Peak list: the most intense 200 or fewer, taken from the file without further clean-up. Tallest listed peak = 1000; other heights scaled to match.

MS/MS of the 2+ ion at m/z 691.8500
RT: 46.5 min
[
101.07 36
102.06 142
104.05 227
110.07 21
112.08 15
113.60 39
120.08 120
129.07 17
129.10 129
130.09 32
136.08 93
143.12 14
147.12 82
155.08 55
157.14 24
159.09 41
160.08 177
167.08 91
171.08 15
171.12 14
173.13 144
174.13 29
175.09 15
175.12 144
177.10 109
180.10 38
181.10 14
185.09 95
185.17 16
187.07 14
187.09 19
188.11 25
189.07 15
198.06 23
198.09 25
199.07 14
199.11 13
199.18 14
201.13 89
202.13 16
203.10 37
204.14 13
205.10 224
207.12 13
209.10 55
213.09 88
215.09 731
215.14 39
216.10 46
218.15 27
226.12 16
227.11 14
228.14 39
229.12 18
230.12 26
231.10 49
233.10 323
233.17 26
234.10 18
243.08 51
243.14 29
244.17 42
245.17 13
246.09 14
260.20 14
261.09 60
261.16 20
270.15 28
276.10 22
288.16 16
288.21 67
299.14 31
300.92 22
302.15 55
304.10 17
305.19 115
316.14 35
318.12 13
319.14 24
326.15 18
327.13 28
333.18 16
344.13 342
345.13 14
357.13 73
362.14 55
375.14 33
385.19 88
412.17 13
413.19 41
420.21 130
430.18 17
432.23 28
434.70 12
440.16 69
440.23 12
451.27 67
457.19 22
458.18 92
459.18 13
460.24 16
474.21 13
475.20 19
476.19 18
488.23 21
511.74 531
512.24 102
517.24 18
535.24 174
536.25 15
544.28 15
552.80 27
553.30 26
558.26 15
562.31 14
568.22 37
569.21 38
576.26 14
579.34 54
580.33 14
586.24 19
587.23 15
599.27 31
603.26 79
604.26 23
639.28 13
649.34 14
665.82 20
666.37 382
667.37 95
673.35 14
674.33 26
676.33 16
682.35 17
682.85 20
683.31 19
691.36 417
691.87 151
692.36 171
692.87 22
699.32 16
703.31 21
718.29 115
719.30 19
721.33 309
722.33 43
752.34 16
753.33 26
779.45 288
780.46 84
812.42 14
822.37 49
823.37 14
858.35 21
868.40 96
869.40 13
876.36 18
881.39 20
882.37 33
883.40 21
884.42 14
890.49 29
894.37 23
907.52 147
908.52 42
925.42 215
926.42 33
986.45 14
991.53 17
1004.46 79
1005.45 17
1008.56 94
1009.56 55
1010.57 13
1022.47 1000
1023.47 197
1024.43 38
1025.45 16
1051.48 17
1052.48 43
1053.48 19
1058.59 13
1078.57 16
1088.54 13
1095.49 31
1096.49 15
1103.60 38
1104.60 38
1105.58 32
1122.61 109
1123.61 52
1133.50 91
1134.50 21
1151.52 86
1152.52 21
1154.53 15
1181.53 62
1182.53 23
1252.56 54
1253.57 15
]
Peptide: EMNTQISQYIR, 99%
Modifications: none | Chemical formula: C58H95N17O20S | Matched intensity: 25% | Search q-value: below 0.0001
Identified fragments:
- 175.12: y1
- 288.21: y2
- 451.27: y3
- 579.34: y4
- 666.37: y5
- 779.45: y6
- 907.52: y7
- 1008.56: y8
- 1122.61: y9
- 261.09: b2
- 375.14: b3
- 476.19: b4
- 1095.49: b9
- 562.31: y4-NH3
- 649.34: y5-NH3
- 890.49: y7-NH3
- 991.53: y8-NH3
- 1104.60: y9-H2O
- 1105.58: y9-NH3
- 552.80: y9-H2O++
- 553.30: y9-NH3++
- 243.08: b2-H2O
- 357.13: b3-H2O
- 458.18: b4-H2O
- 586.24: b5-H2O
- 699.32: b6-H2O
- 102.06: a1
- 233.10: a2
- 682.85: prec-H2O++
- 475.20: int. MNTQ
- 101.07: immonium Q
- 104.05: immonium M
- 136.08: immonium Y
- 234.10: a2 iso1
- 459.18: b4-H2O iso1
- 667.37: y5 iso1
- 780.46: y6 iso1
- 908.52: y7 iso1
- 1009.56: y8 iso1
- 1096.49: b9 iso1
- 1123.61: y9 iso1
Likely co-fragmented peptide: MTEPGFWDDGTK, charge 2, m/z 692.31; its peaks: y1 147.12, y3 305.19, b3 362.14, y4 420.21, y5 535.24, y6 721.33, y7 868.40, y8 925.42, y9 1022.47, y10 1151.52, y11 1252.56

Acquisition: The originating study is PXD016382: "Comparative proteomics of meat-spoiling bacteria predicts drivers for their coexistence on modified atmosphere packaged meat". Conditions of this sample: material: bacterial cells; medium: meat simulation medium; time: exponential growth phase. The proteins underwent trypsin digestion. The mass spectrometer used was Q Exactive HF-X, with HCD as the fragmentation method.